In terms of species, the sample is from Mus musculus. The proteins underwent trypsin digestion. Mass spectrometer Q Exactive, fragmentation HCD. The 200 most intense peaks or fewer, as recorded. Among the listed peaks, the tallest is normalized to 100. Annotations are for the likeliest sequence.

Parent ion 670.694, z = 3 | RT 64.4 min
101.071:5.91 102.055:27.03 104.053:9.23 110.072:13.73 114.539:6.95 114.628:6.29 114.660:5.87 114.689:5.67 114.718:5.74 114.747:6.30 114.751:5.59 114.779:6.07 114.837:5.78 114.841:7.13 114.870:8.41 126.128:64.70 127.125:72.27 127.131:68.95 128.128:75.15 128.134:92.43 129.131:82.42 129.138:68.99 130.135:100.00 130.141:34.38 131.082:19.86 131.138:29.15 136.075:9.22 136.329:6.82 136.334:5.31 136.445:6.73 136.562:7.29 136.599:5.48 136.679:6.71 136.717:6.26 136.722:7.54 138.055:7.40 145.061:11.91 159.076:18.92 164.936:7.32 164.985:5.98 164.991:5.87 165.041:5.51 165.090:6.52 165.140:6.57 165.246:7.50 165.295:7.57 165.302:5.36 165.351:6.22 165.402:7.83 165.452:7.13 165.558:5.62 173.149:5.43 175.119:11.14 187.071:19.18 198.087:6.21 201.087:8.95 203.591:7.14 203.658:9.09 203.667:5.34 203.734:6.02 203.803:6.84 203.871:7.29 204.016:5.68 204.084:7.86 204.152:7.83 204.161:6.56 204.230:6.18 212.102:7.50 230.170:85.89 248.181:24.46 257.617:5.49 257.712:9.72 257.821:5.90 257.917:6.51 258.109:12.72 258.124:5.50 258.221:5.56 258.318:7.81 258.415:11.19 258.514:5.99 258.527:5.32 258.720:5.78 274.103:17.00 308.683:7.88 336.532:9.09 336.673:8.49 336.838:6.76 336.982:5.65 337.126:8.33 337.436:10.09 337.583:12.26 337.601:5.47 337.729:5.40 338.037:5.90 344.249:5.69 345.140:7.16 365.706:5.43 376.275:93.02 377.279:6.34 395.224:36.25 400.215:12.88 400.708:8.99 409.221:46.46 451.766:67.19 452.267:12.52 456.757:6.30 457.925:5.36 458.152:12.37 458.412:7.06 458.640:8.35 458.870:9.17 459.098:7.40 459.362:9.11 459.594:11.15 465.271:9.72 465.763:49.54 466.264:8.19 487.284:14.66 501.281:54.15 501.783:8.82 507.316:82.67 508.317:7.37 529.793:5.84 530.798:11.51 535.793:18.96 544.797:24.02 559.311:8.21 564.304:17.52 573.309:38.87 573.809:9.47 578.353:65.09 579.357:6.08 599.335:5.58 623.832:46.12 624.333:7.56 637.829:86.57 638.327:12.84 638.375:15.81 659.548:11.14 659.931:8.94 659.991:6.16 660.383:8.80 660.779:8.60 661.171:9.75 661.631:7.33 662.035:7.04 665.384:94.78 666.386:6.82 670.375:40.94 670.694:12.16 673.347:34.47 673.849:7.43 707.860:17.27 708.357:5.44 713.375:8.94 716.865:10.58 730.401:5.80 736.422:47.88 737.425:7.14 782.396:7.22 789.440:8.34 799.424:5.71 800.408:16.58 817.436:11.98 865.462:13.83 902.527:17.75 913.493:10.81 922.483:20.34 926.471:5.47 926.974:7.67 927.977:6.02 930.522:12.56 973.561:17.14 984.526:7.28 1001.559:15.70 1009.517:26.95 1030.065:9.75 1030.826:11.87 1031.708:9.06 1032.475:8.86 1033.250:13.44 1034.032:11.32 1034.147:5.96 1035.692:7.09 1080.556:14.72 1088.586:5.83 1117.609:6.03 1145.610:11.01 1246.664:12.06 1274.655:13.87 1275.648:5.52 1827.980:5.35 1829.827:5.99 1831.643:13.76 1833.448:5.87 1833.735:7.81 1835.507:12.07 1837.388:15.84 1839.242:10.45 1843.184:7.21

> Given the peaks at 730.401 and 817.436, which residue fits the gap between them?
The gap is 87.035, which matches serine (S), residue mass 87.032.

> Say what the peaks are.
tag reporter (130.135); y4 (665.384); y1 (376.275); tag reporter (128.134); b10^2+ (637.829); whole tag (230.170); y2 (507.316); tag reporter (129.131); tag reporter (128.128); tag reporter (127.125); tag reporter (129.138); tag reporter (127.131); y3 (578.353); tag reporter (126.128); b7^2+ (501.281); b6^2+ (465.763); y5 (736.422); b5^2+ (409.221); b9^2+ (573.309); b11^2+ (673.347); tag reporter (130.141); tag reporter (131.138); imm E (102.055); y8 (1009.517); b8^2+ (544.797); y7 (922.483); AS-CO internal (131.082); GE internal (187.071); b8-H2O^2+ (535.793); AS internal (159.076); a6 (902.527); b9-H2O^2+ (564.304); b12-H2O^2+ (707.860); a7 (973.561); SGE internal (274.103); b5-NH3 (800.408); b7 (1001.559); y9 (1080.556); b10 (1274.655); y6 (865.462); b5-H2O^2+ (400.215); b10^2+ 13C (638.327); GEA internal (258.109); b6 (930.522); precursor^3+ (670.694); a10 (1246.664); b5 (817.436); SG internal (145.061); b9 (1145.610); b6-NH3 (913.493); b12^2+ (716.865); b9^2+ 13C (573.809); imm M (104.053); b5-NH3^2+ (400.708); EA internal (201.087); b4-NH3 (713.375); b7^2+ 13C (501.783); a5 (789.440); b6^2+ 13C (466.264); b3^2+ (308.683); b11^2+ 13C (673.849); y2 13C (508.317); b7-NH3 (984.526); TEN internal (345.140); y5 13C (737.425); y4 13C (666.386); y1 13C (377.279); b6-H2O^2+ (456.757); y3 13C (579.357); a9 (1117.609); b8 (1088.586); b4 (730.401); b5-H2O (799.424); b3-NH3 (599.335); b10 13C (1275.648); b12-H2O^2+ 13C (708.357); b4^2+ (365.706)

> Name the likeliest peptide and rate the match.
[TMT6plex]-RTENSLASGEASAMK[TMT6plex] - secure

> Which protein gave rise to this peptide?
Spliceosome associated factor 3, U4/U6 recycling protein (Sart3, Q9JLI8), residues 647 to 661.

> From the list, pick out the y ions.
y1, y2, y3, y4, y5, y6, y7, y8 and y9.

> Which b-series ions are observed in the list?
b3, b4, b5, b6, b7, b8, b9, b10, b11 and b12.

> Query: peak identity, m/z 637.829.
The signal at m/z 637.829 corresponds to b10^2+, namely the first 10 residues (RTENSLASGE), charge 2+.